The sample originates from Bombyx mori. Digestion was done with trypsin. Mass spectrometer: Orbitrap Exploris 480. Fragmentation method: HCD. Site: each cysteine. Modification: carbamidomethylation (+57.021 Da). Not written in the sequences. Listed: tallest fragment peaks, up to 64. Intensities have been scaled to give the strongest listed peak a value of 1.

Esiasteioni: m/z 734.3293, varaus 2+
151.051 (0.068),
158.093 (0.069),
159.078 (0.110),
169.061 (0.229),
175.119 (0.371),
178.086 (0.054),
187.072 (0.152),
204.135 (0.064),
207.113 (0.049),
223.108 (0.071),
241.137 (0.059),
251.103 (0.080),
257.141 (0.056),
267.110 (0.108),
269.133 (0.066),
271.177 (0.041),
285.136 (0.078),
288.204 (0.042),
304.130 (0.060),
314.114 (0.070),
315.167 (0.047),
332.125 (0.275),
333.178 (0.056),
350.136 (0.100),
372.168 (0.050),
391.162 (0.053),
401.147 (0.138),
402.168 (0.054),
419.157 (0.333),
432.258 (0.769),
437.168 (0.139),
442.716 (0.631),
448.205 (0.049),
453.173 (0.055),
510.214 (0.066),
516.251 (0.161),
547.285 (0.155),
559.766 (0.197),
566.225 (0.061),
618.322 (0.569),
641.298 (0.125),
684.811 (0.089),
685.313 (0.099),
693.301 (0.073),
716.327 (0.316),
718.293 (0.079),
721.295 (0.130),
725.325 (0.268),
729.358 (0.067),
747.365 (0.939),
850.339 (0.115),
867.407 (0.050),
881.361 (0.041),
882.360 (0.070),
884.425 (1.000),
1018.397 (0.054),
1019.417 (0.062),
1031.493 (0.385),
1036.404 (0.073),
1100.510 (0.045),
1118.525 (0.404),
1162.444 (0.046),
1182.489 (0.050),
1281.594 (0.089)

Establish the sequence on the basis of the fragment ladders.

The 2+ precursor at m/z 734.3293 corresponds to a neutral mass of 1466.644 Da.

In the y series, reading runs from the C-terminus and begins at water plus a proton (19.018):
y1 175.119: +156.101 = R
y2 288.204: +113.085 = L/I
y4 432.258: +144.054 = a gap (could be G + S, in either order)
y5 547.285: +115.027 = D
y6 618.322: +71.037 = A
y7 747.365: +129.043 = E
y8 884.425: +137.060 = H
y9 1031.493: +147.068 = F
y10 1118.525: +87.032 = S
y11 1281.594: +163.069 = Y
What remains between the final y ion and the whole peptide (MH+)? 186.06 = a gap (could be A + D, or E + G, in either order)

b ladder (N-terminus first), start = proton (1.007):
b 187.072: +186.065 = a gap (could be W, or A + D, or E + G, in either order)
b 350.136: +163.064 = Y
b 437.168: +87.032 = S
b 721.295: +284.127 = a gap (could be F + H, in either order)
b 850.339: +129.044 = E
b 1036.404: +186.065 = a gap (could be W, or A + D, or E + G, in either order)

These singly charged ions give only part of the sequence: [186.065]YSFHEAD[144.054]LR. Each L may be isoleucine.

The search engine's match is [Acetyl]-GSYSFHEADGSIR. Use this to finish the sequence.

- [Acetyl]-GS: calculated 186.064, observed 186.065
- GS: calculated 144.053, observed 144.054
Whole peptide: calculated 1466.643 Da, measured 1466.644.

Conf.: 0.90
Identified fragments:
158.093 → y1-NH3
159.078 → a2
169.061 → b2-H2O
175.119 → y1
187.072 → b2
223.108 → int. SY-CO
251.103 → int. SY
257.141 → int. FH-CO
267.110 → int. HE
271.177 → y2-NH3
285.136 → int. FH
288.204 → y2
332.125 → b3-H2O
350.136 → b3
372.168 → int. SFH
419.157 → b4-H2O
432.258 → y4
437.168 → b4
442.716 → y8(2+)
453.173 → int. HEAD
516.251 → y9(2+)
547.285 → y5
559.766 → y10(2+)
566.225 → b5-H2O
618.322 → y6
641.298 → y11(2+)
684.811 → y12(2+)
685.313 → y12(2+)+i
693.301 → a6
721.295 → b6
725.325 → prec-H2O(2+)
729.358 → y7-H2O
747.365 → y7
850.339 → b7
884.425 → y8
1018.397 → b9-H2O
1031.493 → y9
1036.404 → b9
1100.510 → y10-H2O
1118.525 → y10
1162.444 → b11-H2O
1281.594 → y11